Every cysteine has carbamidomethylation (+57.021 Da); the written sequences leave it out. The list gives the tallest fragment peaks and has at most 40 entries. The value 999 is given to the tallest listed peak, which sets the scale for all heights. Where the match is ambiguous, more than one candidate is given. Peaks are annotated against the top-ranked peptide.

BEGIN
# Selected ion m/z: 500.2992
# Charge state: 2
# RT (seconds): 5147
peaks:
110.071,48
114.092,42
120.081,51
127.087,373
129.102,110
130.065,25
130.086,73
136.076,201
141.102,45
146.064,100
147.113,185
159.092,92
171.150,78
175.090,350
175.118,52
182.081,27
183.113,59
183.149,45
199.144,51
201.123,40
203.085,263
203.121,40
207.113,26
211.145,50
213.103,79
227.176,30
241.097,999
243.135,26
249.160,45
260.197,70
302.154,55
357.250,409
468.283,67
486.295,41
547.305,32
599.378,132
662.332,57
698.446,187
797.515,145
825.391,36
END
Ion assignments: 129.102 y1-H2O | 130.086 y1-NH3 | 147.113 y1 | 171.150 internal VV-CO | 175.090 a2 | 183.149 internal PL-CO | 199.144 internal VV | 203.085 b2 | 211.145 internal PL | 243.135 internal LE | 260.197 y2 | 302.154 b3 | 357.250 y3 | 468.283 y4-H2O | 486.295 y4 | 599.378 y5 | 698.446 y6 | 797.515 y7
Peptide: AMVVLEPLK
ID confidence: 0.99
Close rivals: nothing close
Modifications: none; Molecular formula: C46H82N10O12S; Theoretical neutral mass: 998.5834 Da; Mass error: +0.4 ppm; Matched intensity: 48%; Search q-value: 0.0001; Source protein: Probable glutamine--tRNA ligase (A0A8R2R210); Location: 575-583; Taxon: Bombyx mori; Measured neutral mass: 998.584 Da

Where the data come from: Biological source: Bombyx mori. Sample conditions: material: whole animal; time: egg, freshly laid (white); stage: egg. The peptides result from digestion with trypsin. Instrument: Orbitrap Exploris 480; fragmentation: HCD.